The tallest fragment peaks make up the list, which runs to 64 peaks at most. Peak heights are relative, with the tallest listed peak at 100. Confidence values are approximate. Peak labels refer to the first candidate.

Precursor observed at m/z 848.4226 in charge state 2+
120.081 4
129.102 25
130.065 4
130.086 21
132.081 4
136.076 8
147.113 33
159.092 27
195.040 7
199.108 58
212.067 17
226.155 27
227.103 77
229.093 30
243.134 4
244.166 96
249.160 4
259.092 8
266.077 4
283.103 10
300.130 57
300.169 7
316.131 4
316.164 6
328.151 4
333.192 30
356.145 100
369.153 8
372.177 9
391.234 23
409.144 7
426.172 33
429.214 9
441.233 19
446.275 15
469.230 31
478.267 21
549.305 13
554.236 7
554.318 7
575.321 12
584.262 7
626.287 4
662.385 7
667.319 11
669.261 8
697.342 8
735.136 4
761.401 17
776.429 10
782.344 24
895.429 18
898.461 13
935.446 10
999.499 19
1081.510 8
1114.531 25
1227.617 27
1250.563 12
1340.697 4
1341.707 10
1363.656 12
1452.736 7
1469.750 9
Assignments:
129.102	y(1)-H2O+
130.086	y(1)-NH3+
147.113	y(1)+
159.092	Imm-W
199.108	a(2)+
227.103	b(2)+
243.134	internal EI
259.092	internal EE
300.169	internal LW
316.131	internal WE
316.164	y(2)-NH3+
328.151	a(3)+
333.192	y(2)+
356.145	b(3)+
372.177	internal EEI
429.214	internal WEL
441.233	a(4)+
446.275	y(3)+
469.230	b(4)+
554.236	internal THWE
575.321	y(4)+
697.342	b(6)+
761.401	y(5)+
898.461	y(6)+
935.446	b(8)+
999.499	y(7)+
1114.531	y(8)+
1227.617	y(9)+
1250.563	b(10)+
1340.697	y(10)+
1363.656	b(11)+
1452.736	y(11)-NH3+
1469.750	y(11)+
Possible peptides:
- PEEILDTHWELWK - 99%
Formula: C80H114N18O23; Explained intensity: 57%; Bonds covered: 11 of 12; Source protein: Cathepsin K (CTSK, P43235); Protein positions: 18-30; Organism: Homo sapiens; Stretches of unproven order: P1-E2

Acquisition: The sample was taken from Homo sapiens. Fragmentation was carried out by HCD.